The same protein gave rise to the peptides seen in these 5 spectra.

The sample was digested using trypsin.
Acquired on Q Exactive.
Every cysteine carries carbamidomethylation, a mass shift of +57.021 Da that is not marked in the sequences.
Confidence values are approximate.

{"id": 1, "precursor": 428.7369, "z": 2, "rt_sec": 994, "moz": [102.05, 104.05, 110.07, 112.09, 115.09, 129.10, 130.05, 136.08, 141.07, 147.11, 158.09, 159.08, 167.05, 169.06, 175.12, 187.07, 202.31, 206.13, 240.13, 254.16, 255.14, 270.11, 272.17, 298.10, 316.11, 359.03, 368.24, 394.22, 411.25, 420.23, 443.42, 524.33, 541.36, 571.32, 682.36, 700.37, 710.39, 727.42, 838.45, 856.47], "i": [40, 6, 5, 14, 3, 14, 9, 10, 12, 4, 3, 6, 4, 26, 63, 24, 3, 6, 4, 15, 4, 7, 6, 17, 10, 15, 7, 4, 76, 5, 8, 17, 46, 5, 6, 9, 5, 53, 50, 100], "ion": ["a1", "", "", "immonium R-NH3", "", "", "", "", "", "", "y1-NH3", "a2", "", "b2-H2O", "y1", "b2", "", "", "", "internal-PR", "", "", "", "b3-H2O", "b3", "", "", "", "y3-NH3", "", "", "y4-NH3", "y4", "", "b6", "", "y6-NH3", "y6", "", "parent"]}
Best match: EGELPRR
Reliability: strong
Next best: none close

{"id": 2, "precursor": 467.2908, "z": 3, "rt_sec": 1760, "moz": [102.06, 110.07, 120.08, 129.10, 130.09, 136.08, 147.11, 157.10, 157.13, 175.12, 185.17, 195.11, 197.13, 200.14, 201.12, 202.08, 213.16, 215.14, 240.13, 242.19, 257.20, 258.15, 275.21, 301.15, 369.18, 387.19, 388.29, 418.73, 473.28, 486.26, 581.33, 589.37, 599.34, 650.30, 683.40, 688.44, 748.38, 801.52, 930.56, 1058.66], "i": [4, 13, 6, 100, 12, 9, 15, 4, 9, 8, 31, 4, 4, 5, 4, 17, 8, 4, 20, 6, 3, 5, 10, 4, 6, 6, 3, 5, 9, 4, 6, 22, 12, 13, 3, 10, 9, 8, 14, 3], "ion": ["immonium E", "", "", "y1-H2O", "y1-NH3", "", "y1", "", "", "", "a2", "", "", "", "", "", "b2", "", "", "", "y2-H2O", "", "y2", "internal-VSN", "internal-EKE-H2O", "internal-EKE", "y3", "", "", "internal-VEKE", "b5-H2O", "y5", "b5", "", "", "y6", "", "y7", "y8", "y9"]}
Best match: LVEKEIVSNIKK
Reliability: very strong
Next best: none close

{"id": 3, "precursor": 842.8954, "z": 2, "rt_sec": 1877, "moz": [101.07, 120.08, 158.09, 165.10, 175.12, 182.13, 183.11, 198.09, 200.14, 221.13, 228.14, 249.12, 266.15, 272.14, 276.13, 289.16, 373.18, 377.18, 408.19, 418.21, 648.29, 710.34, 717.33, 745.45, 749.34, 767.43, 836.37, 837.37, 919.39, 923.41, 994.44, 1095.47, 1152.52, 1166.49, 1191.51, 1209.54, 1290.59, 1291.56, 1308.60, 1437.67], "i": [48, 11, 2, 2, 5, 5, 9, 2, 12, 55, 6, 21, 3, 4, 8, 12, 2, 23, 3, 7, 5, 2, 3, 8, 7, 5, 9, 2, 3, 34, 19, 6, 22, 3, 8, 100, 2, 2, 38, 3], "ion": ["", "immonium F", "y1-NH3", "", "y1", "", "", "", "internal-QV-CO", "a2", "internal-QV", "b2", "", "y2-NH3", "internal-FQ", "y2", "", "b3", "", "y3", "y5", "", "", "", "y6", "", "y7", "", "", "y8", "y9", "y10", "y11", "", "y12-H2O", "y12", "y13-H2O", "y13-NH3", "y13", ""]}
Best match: TFQVGGTASSTTEENR
Reliability: very strong
Next best: none close

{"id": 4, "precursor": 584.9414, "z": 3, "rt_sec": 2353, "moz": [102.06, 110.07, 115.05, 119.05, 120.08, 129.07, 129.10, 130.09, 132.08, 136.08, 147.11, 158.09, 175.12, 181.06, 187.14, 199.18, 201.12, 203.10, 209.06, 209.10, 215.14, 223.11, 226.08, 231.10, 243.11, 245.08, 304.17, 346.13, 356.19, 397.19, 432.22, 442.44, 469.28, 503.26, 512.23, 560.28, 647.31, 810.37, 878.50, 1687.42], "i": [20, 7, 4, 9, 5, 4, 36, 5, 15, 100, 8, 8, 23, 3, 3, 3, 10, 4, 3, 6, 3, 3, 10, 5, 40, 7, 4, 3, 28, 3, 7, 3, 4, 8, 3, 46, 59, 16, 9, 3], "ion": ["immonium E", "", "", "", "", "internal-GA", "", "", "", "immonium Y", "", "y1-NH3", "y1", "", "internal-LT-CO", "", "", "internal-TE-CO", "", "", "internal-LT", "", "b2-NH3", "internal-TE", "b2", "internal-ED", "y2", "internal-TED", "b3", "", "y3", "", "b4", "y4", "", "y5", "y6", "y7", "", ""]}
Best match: NQLLTEDEYSGAQER
Reliability: very strong
Next best: none close

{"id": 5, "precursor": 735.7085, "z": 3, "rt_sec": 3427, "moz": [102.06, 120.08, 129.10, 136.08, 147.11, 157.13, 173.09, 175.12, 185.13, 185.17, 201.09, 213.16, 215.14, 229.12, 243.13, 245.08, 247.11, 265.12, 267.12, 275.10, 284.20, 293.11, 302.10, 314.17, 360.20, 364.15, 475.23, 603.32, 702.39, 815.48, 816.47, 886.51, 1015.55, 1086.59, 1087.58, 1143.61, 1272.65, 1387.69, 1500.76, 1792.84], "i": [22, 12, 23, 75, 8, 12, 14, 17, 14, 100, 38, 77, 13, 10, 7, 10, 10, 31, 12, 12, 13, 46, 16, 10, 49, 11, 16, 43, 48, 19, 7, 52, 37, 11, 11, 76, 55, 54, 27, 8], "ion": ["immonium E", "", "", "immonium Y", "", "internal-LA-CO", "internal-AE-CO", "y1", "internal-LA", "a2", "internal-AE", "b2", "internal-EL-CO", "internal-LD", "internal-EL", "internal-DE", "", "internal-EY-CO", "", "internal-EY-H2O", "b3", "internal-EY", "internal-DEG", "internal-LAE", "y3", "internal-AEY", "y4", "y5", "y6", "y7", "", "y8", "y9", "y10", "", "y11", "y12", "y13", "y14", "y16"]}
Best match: VLAEYELDEGAEALVKDNAR
Reliability: very strong
Next best: none close

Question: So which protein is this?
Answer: DNA-directed RNA polymerase subunit beta' (rpoC, A0AAE6M8H3, Treponema phagedenis).

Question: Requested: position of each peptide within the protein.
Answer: NQLLTEDEYSGAQER (147-161), LVEKEIVSNIKK (374-385), EGELPRR (510-516), TFQVGGTASSTTEENR (901-916), VLAEYELDEGAEALVKDNAR (953-972).

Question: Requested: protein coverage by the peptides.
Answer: 70 of its 1430 residues (5%).